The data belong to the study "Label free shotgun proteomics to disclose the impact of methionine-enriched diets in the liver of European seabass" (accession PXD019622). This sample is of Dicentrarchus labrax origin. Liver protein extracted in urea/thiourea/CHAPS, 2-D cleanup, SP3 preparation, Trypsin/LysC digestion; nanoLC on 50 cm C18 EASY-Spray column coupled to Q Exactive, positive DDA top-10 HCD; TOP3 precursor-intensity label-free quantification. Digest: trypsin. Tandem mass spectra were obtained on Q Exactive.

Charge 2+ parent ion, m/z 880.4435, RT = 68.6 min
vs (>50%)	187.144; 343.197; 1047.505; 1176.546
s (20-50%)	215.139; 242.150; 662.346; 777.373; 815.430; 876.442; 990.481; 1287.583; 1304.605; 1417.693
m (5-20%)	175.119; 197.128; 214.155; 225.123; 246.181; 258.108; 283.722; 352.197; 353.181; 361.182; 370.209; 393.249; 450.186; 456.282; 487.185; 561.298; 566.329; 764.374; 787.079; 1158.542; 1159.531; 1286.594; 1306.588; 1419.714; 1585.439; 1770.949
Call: TIQIQEGNVDTSLGER (99%)
Mods: none
Formula: C72H122N22O29
Theoretical neutral mass: 1758.8748 Da
Mass error: -1.3 ppm
Share of listed intensity explained: 87%
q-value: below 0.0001
Precursor neutral mass: 1758.872 Da
What each peak is: 175.119 (y1), 361.182 (y3), 561.298 (y5), 662.346 (y6), 777.373 (y7), 876.442 (y8), 990.481 (y9), 1047.505 (y10), 1176.546 (y11), 1304.605 (y12), 1417.693 (y13), 215.139 (b2), 343.197 (b3), 456.282 (b4), 1158.542 (y11-H2O), 1159.531 (y11-NH3), 1286.594 (y12-H2O), 1287.583 (y12-NH3), 764.374 (y14-H2O 2+), 197.128 (b2-H2O), 566.329 (b5-H2O), 187.144 (a2), 214.155 (internal IQ-CO), 242.150 (internal IQ), 258.108 (internal QE), 370.209 (internal QIQ)